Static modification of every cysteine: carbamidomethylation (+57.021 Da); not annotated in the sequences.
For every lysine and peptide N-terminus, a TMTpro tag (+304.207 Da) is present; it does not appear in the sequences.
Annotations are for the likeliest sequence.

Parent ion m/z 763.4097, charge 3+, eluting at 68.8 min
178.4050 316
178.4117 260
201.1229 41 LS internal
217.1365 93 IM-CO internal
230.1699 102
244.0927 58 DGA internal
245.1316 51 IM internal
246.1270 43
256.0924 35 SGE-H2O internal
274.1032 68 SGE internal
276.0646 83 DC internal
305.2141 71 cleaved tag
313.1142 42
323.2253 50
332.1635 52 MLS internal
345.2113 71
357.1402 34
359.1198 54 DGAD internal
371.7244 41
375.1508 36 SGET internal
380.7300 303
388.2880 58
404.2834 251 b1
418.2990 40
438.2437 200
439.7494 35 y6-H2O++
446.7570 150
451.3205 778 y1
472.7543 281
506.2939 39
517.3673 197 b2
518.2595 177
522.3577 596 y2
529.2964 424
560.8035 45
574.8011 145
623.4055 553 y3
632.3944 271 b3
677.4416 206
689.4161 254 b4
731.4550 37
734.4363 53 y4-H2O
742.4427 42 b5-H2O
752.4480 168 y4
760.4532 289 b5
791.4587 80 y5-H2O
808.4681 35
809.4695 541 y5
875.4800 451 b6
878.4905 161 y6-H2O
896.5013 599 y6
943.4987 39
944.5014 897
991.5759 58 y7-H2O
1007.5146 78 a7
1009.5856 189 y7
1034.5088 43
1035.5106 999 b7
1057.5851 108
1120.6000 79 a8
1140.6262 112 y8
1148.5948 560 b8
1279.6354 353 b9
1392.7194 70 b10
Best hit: VLDGADCIMLSGETAK
Reliability: firm
Calculated monoisotopic mass: 2287.2049 Da
Precursor error: +1.0 ppm
Share of listed intensity explained: 67%
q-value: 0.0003

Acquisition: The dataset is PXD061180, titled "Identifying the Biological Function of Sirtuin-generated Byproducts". The sample comes from Homo sapiens. enzyme=trypsin. Note that the data were acquired on Orbitrap Fusion Lumos with HCD fragmentation.